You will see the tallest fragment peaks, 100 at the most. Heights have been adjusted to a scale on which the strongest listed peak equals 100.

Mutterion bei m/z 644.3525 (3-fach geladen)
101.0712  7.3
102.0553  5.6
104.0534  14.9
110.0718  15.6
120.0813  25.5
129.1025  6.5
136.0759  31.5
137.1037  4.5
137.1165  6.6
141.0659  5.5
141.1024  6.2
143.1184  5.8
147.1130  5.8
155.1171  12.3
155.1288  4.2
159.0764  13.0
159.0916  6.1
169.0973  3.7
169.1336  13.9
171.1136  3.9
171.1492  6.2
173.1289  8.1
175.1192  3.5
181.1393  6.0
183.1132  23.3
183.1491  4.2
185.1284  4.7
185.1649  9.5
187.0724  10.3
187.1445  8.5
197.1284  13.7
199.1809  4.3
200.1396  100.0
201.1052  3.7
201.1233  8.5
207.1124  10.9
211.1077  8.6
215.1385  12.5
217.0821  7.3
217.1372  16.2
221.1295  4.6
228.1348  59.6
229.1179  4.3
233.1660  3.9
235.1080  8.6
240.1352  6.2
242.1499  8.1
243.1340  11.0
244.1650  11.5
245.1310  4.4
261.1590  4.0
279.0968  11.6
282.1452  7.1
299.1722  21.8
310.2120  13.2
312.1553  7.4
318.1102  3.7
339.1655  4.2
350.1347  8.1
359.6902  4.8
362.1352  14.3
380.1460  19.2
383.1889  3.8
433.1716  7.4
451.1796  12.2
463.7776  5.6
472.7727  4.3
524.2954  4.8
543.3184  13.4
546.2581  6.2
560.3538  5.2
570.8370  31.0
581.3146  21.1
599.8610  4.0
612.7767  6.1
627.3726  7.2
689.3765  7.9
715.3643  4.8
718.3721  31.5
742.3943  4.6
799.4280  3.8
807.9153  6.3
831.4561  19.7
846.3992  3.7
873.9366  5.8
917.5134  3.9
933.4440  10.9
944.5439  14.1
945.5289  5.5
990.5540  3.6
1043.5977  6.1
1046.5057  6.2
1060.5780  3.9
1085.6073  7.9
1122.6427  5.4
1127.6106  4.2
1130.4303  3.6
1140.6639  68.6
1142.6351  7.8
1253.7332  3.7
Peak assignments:
y1 +K(+8.01)	155.1288
y5	524.2954
y6 +G	581.3146
y7 +H	718.3721
y7++	359.6902
y8 +I	831.4561
y9 +L	944.5439
y9++	472.7727
y10 +V	1043.5977
y11 +P	1140.6639
y11++	570.8370
y12 +L	1253.7332
y12++	627.3726
b2 +NL	228.1348
b3 +A	299.1722
y1-H2O	137.1165
y11-H2O	1122.6427
b2-NH3	211.1077
b3-NH3	282.1452
a2	200.1396
int PV-CO	169.1336
int LA	185.1284
int TL-CO	187.1445
int PV	197.1284
int AY-CO	207.1124
int TL	215.1385
int DT	217.0821
int AY	235.1080
int YD	279.0968
int LPV	310.2120
int AYD	350.1347
int YDT-H2O	362.1352
int YDT	380.1460
int AYDT	451.1796
int PVLIH	560.3538
H immonium	110.0718
Y immonium	136.0759
Putative peptide: NLAYDTLPVLIHGNGPTK(+8.01) (confident)
Modifications: a heavy SILAC label on K18
Elemental formula: C81[13C]6H139N21[15N]2O26
Calculated monoisotopic mass: 1930.0404 Da
Precursor error: -2.4 ppm
Bonds covered: 11 of 17
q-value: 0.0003
From protein: Procollagen-lysine,2-oxoglutarate 5-dioxygenase 1 (PLOD1, Q02809)
Neutral mass: 1930.036 Da
Order not fixed by the main ion series: N1-L2, Y4-T6, N14-T17

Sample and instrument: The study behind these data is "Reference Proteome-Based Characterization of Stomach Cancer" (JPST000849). organism=Homo sapiens. Gastric cancer cell lysates mixed with a heavy SILAC-labelled reference proteome, digested, peptides fractionated, and fractions analysed by LC-MS/MS on a Q Exactive. Sample conditions: strain: SNU-1; material: cells; health: stomach cancer; fraction: fraction 7. Digested with trypsin. For these measurements the instrument was Q Exactive and fragmentation was done by HCD.